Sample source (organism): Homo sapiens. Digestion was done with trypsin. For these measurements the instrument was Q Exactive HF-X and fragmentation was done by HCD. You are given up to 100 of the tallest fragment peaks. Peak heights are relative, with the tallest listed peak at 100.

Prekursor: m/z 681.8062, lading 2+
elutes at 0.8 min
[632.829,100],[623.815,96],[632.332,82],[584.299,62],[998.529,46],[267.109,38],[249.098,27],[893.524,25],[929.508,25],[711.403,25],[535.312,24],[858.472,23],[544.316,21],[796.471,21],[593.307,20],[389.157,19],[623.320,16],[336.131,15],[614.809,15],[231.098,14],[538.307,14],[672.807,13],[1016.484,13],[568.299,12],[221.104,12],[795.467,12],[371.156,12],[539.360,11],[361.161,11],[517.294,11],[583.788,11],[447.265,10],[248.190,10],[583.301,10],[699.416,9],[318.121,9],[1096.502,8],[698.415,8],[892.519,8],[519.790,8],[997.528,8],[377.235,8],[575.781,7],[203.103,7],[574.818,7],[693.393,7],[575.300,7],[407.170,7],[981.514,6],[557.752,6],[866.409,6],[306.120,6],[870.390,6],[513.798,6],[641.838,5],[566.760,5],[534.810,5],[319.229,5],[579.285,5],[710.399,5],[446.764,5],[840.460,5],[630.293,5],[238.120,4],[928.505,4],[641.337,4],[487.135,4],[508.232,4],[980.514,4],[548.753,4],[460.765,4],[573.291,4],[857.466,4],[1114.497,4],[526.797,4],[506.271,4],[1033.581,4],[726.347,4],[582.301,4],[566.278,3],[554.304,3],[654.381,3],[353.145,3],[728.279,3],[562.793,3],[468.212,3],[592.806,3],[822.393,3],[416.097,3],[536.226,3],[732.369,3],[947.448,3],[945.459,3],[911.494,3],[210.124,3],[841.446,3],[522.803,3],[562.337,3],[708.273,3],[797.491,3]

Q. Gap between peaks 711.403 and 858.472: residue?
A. They sit 147.069 apart, and that matches phenylalanine (F) (residue mass 147.068).

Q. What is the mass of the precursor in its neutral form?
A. First m/z − 1.00728, then × 2: 1361.598 Da.

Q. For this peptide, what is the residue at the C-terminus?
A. K, lysine.

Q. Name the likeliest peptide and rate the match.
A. EHS(ph)AFGDR(+6)PEK(+4)
Posterior probability: 99%

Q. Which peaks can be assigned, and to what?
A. 249.098 -> b2-18; 267.109 -> b2; 336.131 -> b3-98; 377.235 -> y3; 407.170 -> b4-98; 416.097 -> b3-18; 487.135 -> b4-18; 539.360 -> y4; 548.753 -> y9(2+); 557.752 -> b10-98(2+); 568.299 -> y10-98(2+); 654.381 -> y5; 672.807 -> parent-18(2+); 693.393 -> y6-18; 711.403 -> y6; 840.460 -> y7-18; 841.446 -> y7-17; 858.472 -> y7; 911.494 -> y8-18; 929.508 -> y8; 998.529 -> y9-98; 1096.502 -> y9; 1114.497 -> b10-98